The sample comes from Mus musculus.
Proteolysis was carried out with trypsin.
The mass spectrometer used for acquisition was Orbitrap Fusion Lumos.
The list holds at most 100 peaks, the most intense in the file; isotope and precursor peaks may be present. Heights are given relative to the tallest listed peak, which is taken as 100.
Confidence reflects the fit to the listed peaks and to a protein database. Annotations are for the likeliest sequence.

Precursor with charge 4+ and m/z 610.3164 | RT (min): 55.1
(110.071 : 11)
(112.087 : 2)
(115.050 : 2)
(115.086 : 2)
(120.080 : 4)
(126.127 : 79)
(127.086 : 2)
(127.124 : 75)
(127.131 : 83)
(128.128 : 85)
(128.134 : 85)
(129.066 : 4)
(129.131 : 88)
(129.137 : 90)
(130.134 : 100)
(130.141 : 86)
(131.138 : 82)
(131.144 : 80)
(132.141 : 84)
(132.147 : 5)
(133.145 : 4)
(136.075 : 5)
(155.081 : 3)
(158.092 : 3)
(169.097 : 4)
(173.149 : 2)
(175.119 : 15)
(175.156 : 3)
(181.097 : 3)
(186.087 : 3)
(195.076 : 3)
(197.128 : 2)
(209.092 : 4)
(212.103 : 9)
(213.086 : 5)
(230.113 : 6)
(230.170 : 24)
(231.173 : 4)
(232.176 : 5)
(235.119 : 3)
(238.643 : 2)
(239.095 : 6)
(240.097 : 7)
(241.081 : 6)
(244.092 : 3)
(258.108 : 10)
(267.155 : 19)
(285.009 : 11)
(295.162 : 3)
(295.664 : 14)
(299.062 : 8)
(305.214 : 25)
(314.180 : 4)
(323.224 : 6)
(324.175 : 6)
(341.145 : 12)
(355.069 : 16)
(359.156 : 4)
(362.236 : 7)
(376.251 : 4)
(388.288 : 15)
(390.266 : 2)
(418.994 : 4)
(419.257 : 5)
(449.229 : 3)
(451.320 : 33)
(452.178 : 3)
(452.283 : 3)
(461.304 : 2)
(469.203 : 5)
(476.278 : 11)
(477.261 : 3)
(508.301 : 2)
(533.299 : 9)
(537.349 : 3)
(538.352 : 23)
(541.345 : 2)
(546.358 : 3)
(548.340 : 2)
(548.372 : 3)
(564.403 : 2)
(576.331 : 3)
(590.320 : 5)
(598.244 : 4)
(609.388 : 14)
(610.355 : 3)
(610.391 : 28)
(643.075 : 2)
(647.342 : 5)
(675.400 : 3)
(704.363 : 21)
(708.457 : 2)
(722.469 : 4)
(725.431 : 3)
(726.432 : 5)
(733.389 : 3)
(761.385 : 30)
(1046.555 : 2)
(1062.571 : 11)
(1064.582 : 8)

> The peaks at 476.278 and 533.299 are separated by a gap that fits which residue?
The spacing comes out at 57.021. That corresponds to glycine (G), residue mass 57.021.

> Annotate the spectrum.
y(1)	451.320
y(2)	538.352
y(4)	722.469
b(1)	362.236
b(2)	419.257
b(3)	476.278
b(4)	533.299
b(5)	590.320
b(6)	647.342
b(7)	704.363
b(8)	761.385
a(8)	733.389
GGP internal	212.103
GGE internal	244.092
PGGE internal	341.145
QET internal	359.156
PGGEQ internal	469.203
PGGEQE internal	598.244
intact tag	305.214
reporter	126.127
reporter	127.124
reporter	127.131
reporter	128.128
reporter	128.134
reporter	129.131
reporter	129.137
reporter	130.134
reporter	130.141
reporter	131.138
reporter	131.144
reporter	132.141
reporter	132.147
reporter	133.145

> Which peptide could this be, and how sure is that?
[TMTpro]-GGGGGGGGPGGEQETQELASK[TMTpro] (0.99)